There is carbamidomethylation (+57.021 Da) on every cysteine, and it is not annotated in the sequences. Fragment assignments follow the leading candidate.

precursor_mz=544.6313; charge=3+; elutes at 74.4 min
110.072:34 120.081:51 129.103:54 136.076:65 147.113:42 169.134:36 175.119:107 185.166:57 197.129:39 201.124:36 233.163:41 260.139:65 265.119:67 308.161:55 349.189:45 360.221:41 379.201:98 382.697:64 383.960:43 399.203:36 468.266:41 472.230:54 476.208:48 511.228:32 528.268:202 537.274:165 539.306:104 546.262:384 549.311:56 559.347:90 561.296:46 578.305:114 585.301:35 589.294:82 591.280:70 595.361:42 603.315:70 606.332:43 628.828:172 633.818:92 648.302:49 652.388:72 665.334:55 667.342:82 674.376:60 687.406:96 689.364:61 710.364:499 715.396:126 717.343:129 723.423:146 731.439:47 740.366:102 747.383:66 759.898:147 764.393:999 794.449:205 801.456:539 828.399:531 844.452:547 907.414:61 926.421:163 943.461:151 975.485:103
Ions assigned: 175.119 -> y1+ +R; 379.201 -> y6++; 943.461 -> y8+ +GE; 472.230 -> y8++; 578.305 -> y10++ +VL; 628.828 -> y11++ +T; 710.364 -> y12++ +Y; 759.898 -> y13++ +V; 740.366 -> y6-NH3+; 926.421 -> y8-NH3+; 185.166 -> a2+; 136.076 -> imm Y
Match: IVYTVLGEPEAERR
Match probability: 0.99
Modifications: none
Elemental formula: C72H118N20O23
Monoisotopic mass: 1630.8679 Da
Mass error: +2.6 ppm
Share of listed intensity explained: 21%
Bonds covered: 7 of 13
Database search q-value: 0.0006
Neutral mass: 1630.872 Da

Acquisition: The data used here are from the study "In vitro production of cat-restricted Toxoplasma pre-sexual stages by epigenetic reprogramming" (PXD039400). Species listed for the study: Homo sapiens and Toxoplasma gondii RH. Recorded for this sample: strain: RH AP2XII-1 mAID / AP2XI-2 mAID; material: infected human foreskin fibroblast cells; genotype: AP2XII-1 and AP2XI-2 conditional double knockdown (auxin-inducible degron); treatment: indole-3-acetic acid (AP2 depletion); time: 48 h; medium: DMEM with 10% fetal bovine serum. The proteins underwent trypsin digestion. These spectra were measured on Q Exactive HF.